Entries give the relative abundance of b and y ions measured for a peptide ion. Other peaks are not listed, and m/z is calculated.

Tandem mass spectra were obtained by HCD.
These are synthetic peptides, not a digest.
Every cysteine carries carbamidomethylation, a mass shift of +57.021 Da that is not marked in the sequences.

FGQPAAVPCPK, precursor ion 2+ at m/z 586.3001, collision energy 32
1024.52 (200) "y10"
839.44 (9302) "y8"
742.39 (1600) "y7"
671.35 (1899) "y6"
600.32 (1400) "y5"
572.28 (100) "b6"
501.25 (10000) "y4"
420.23 (3000) "y8++"
404.20 (500) "y3"
333.16 (2200) "b3"
244.17 (2300) "y2"
205.10 (1801) "b2"
147.11 (100) "y1"

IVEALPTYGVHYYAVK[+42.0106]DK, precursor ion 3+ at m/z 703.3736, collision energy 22
998.01 (900) "y17++"
948.48 (10000) "y16++"
883.96 (2600) "y15++"
848.44 (1801) "y14++"
791.90 (9600) "y13++"
743.37 (100) "y12++"
692.85 (200) "y11++"
611.32 (100) "y10++"
526.32 (1000) "b5"
413.24 (1200) "b4"
342.20 (500) "b3"
213.16 (2100) "b2"

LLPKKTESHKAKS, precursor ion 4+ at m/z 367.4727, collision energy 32
1015.55 (600) "y9"
887.46 (1700) "y8"
786.41 (700) "y7"
657.37 (1200) "y6"
620.85 (1801) "y11++"
572.33 (3899) "y10++"
508.28 (4500) "y9++"
451.93 (900) "y12+++"
444.23 (1400) "y8++"
433.28 (2100) "y4"
414.24 (10000) "y11+++"
393.71 (600) "y7++"
388.24 (700) "b10+++"
381.89 (800) "y10+++"
329.19 (1400) "y6++"
305.18 (1400) "y3"
285.67 (900) "y5++"
234.14 (2500) "y2"
227.18 (1400) "b2"
106.05 (2500) "y1"

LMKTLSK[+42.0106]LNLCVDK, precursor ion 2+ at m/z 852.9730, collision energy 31
1460.81 (900) "y12"
1332.72 (7900) "y11"
1231.67 (7900) "y10"
1118.59 (10000) "y9"
1071.62 (800) "b9"
1031.56 (4399) "y8"
861.45 (5898) "y7"
796.43 (2000) "y13++"
748.37 (5698) "y6"
730.91 (5698) "y12++"
722.41 (1000) "b12++"
634.32 (3401) "y5"
587.36 (2500) "b5"
521.24 (6899) "y4"
474.27 (5601) "b4"
373.23 (1300) "b3"
361.21 (1400) "y3"
262.14 (5098) "y2"
245.13 (1200) "b2"
147.11 (2800) "y1"

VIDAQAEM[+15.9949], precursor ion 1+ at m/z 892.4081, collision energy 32
598.32 (2900) "b6"
565.23 (1100) "y5"
527.28 (2800) "b5"
494.19 (2100) "y4"
399.22 (4399) "b4"
366.13 (3701) "y3"
328.19 (10000) "b3"
295.10 (2400) "y2"
213.16 (3999) "b2"
166.05 (7998) "y1"

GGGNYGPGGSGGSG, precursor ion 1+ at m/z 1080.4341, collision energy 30
1005.40 (200) "b13"
966.39 (100) "y12"
918.37 (200) "b12"
861.35 (200) "b11"
804.33 (400) "b10"
795.33 (1400) "y10"
717.30 (400) "b9"
660.27 (300) "b8"
632.26 (6602) "y9"
603.25 (100) "b7"
575.24 (10000) "y8"
506.20 (300) "b6"
478.19 (400) "y7"
449.18 (300) "b5"
421.17 (500) "y6"
364.15 (300) "y5"
286.11 (200) "b4"

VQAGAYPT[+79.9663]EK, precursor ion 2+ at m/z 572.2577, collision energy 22
916.38 (10000) "y8"
845.34 (2600) "y7"
788.32 (500) "y6"
717.29 (1200) "y5"
590.29 (900) "b6"
554.22 (1500) "y4"
522.72 (900) "y9++"
427.23 (500) "b5"
356.19 (200) "b4"
299.17 (2200) "b3"
276.16 (200) "y2"
228.13 (7798) "b2"
147.11 (200) "y1"

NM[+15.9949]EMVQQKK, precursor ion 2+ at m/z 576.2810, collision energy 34
890.48 (10000) "y7"
761.43 (5801) "y6"
630.39 (3899) "y5"
621.24 (400) "b5"
531.32 (2200) "y4"
522.17 (1300) "b4"
519.26 (2300) "y8++"
403.27 (1600) "y3"
391.13 (2600) "b3"
381.22 (1700) "y6++"
275.21 (2000) "y2"
262.09 (5200) "b2"
147.11 (4399) "y1"

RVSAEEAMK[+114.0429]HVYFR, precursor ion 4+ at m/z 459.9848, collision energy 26
963.52 (200) "y6"
747.86 (100) "y11++"
743.37 (700) "b7"
721.38 (1600) "y5"
712.34 (1100) "y10++"
672.33 (3101) "b6"
647.82 (6201) "y9++"
627.31 (800) "b10++"
584.32 (3201) "y4"
583.30 (10000) "y8++"
547.78 (5601) "y7++"
543.29 (7500) "b5"
498.91 (100) "y11+++"
485.25 (2500) "y3"
482.26 (2500) "y6++"
475.23 (200) "y10+++"
432.22 (400) "y9+++"
418.54 (100) "b10+++"
414.25 (9502) "b4"
389.20 (1200) "y8+++"
372.19 (200) "b7++"
365.52 (300) "y7+++"
361.19 (500) "y5++"
343.21 (2500) "b3"
336.67 (400) "b6++"
322.19 (700) "y2"
292.66 (400) "y4++"
272.15 (400) "b5++"
256.18 (600) "b2"
243.13 (300) "y3++"
175.12 (500) "y1"

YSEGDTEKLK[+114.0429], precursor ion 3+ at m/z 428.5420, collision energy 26
910.38 (500) "b8"
904.47 (10000) "y7"
847.45 (8301) "y6"
782.28 (600) "b7"
732.43 (4900) "y5"
653.24 (600) "b6"
631.38 (4199) "y4"
560.78 (3899) "y9++"
552.19 (2100) "b5"
517.26 (1500) "y8++"
502.33 (5801) "y3"
452.74 (1000) "y7++"
424.23 (3000) "y6++"
380.15 (700) "b3"
374.24 (3101) "y2"
366.72 (1700) "y5++"
261.16 (5000) "y1"
251.10 (8999) "b2"

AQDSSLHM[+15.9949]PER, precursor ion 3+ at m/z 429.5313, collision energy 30
972.46 (200) "y8"
885.42 (600) "y7"
798.39 (600) "y6"
685.31 (4900) "y5"
608.27 (500) "y10++"
548.25 (5698) "y4"
544.25 (9502) "y9++"
486.73 (4399) "y8++"
443.22 (2800) "y7++"
401.21 (10000) "y3"
399.70 (2200) "y6++"
343.16 (5498) "y5++"
315.13 (400) "b3"
304.16 (200) "y2"
201.11 (300) "y3++"
200.10 (4500) "b2"
175.12 (3201) "y1"

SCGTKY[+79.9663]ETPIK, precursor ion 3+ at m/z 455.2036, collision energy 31
1007.35 (300) "b8"
958.46 (700) "y7"
906.31 (100) "b7"
830.37 (2300) "y6"
638.79 (2300) "y10++"
587.34 (600) "y5"
558.77 (10000) "y9++"
530.26 (1500) "y8++"
479.74 (2100) "y7++"
458.30 (1300) "y4"
357.25 (2800) "y3"
260.20 (800) "y2"
248.07 (1899) "b2"
179.13 (400) "y3++"
147.11 (4600) "y1"

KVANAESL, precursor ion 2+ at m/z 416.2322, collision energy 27
700.36 (4900) "b7"
613.33 (6001) "b6"
484.29 (2500) "b5"
413.25 (600) "b4"
350.68 (600) "b7++"
348.18 (200) "y3"
307.17 (500) "b6++"
299.21 (900) "b3"
242.65 (200) "b5++"
228.17 (400) "b2"
219.13 (10000) "y2"
132.10 (6499) "y1"

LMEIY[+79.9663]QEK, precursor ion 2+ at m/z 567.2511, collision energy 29
1020.41 (7202) "y7"
889.37 (10000) "y6"
760.33 (6099) "y5"
647.24 (4600) "y4"
510.71 (4199) "y7++"
374.17 (1400) "b3"
245.13 (4500) "b2"
147.11 (3201) "y1"